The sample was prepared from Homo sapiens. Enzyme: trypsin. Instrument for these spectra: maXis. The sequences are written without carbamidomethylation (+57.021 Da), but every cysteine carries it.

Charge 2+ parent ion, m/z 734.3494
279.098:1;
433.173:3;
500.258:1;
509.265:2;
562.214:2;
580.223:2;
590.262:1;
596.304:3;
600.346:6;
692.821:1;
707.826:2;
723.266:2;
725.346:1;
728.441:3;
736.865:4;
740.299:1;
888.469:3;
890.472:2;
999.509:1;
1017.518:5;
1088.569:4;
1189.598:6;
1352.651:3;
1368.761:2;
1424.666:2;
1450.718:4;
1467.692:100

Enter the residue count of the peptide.
Peptide length = 12 residues.

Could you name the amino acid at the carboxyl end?
The residue is arginine (R).

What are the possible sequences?
DYTAECKPQVTR (high)

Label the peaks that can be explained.
279.098 = b(2), 433.173 = b(4)-H2O, 500.258 = y(8)-H2O++, 509.265 = y(8)++, 562.214 = b(5)-H2O, 580.223 = b(5), 600.346 = y(5), 725.346 = precursor-H2O++, 728.441 = y(6), 888.469 = y(7), 999.509 = y(8)-H2O, 1017.518 = y(8), 1088.569 = y(9), 1189.598 = y(10), 1352.651 = y(11), 1467.692 = precursor